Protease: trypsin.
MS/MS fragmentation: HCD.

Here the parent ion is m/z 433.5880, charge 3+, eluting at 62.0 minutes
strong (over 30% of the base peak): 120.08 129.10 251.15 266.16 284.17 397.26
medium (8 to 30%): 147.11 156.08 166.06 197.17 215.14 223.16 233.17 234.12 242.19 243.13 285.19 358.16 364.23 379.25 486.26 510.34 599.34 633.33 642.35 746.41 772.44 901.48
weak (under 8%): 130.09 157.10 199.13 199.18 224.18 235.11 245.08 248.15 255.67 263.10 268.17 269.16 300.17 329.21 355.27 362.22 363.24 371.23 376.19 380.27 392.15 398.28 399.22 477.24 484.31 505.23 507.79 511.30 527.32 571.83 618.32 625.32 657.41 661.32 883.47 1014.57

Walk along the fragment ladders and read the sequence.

Neutral precursor mass: 1297.742 Da, from m/z 433.5880 at charge 3+.

y ladder, starting at 19.018 for water plus a proton, read from the C-terminus:
y1 147.11: +128.09 = K
y2 284.17: +137.06 = H
y3 397.26: +113.09 = L/I
y4 510.34: +113.08 = L/I
y5 657.41: +147.07 = F
y6 772.44: +115.03 = D
y7 901.48: +129.04 = E
y8 1014.57: +113.09 = L/I
How far from the last y ion to MH+? 284.18 = a gap that could be K + R, or Q + R

From the N-terminus, the b series, with one proton (1.007) as its origin:
b? 157.10: +156.09 = a gap that could be R, or G + V
b? 285.19: +128.09 = K
b? 398.28: +113.09 = L/I
b? 527.32: +129.04 = E
b? 642.35: +115.03 = D

Result: {156.09}KLEDFLLHK, incomplete where a mass is shown. Mass does not tell L from I, so L stands for either.

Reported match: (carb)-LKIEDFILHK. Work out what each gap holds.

(carb)-L weighs 156.090, for the gap of 156.09.
Total: 1297.739 Da calculated, 1297.742 Da from the precursor.

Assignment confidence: high
Annotated peaks: y1 = 147.11, y2 = 284.17, y3 = 397.26, y3^2 = 199.13, y4 = 510.34, y4^2 = 255.67, y5 = 657.41, y5^2 = 329.21, y6 = 772.44, y7 = 901.48, y8 = 1014.57, y8^2 = 507.79, y9^2 = 571.83, b1 = 157.10, b2 = 285.19, b3 = 398.28, b4 = 527.32, b5 = 642.35, y1-NH3 = 130.09, y2-H2O = 266.16, y3-H2O = 379.25, y7-H2O = 883.47, b2-NH3 = 268.17, b3-H2O = 380.27, b5-NH3 = 625.32, a1 = 129.10, int. IE-CO = 215.14, int. LH-CO = 223.16, int. DF-CO = 235.11, int. KI = 242.19, int. IE = 243.13, int. ED = 245.08, int. LH = 251.15, int. DF = 263.10, int. IED = 358.16, int. ILH = 364.23, int. KIE = 371.23, int. DFI = 376.19, int. EDF = 392.15, int. KIED = 486.26, int. IEDF = 505.23, int. FILH = 511.30, imm. F = 120.08